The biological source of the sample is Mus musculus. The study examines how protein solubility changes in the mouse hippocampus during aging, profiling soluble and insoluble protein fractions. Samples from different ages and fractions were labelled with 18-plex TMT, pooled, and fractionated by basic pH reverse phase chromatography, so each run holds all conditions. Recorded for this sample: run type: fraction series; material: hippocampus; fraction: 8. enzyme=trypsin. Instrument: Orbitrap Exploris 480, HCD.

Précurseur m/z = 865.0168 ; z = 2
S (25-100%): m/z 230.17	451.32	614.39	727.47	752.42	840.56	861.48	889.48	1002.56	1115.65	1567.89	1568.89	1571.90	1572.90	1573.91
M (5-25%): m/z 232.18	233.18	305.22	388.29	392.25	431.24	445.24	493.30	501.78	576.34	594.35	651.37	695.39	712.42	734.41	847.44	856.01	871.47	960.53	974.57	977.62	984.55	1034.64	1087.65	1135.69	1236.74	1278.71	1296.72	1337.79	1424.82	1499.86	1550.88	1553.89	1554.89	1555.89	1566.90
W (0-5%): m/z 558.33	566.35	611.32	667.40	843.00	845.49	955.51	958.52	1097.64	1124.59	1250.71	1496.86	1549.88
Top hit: (+304.21)-STTTGHLIYK(+304.21), 0.99
Modifications: a TMTpro tag on the N-terminus and a TMTpro tag on K10 | Calculated mass: 1728.0067 Da | Error: +7.1 ppm | Intensity explained: 65% | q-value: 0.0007 | Order not shown by the fragments: none
Peak identities: whole tag at 305.22, b1+ at 392.25, b6++ at 445.24, y1+ at 451.32, b2+ at 493.30, b7++ at 501.78, b8++ at 558.33, a3+ at 566.35, b3-H2O+ at 576.34, b3+ at 594.35, y2+ at 614.39, a4+ at 667.40, b4+ at 695.39, y3+ at 727.47, b5-H2O+ at 734.41, b5+ at 752.42, y4+ at 840.56, p-H2O++ at 856.01, a6+ at 861.48, b6-H2O+ at 871.47, b6+ at 889.48, a7+ at 974.57, y5+ at 977.62, b7-H2O+ at 984.55, b7+ at 1002.56, y6+ at 1034.64, a8+ at 1087.65, b8-H2O+ at 1097.64, b8+ at 1115.65, y7+ at 1135.69, y8+ at 1236.74, a9+ at 1250.71, b9+ at 1278.71, y9+ at 1337.79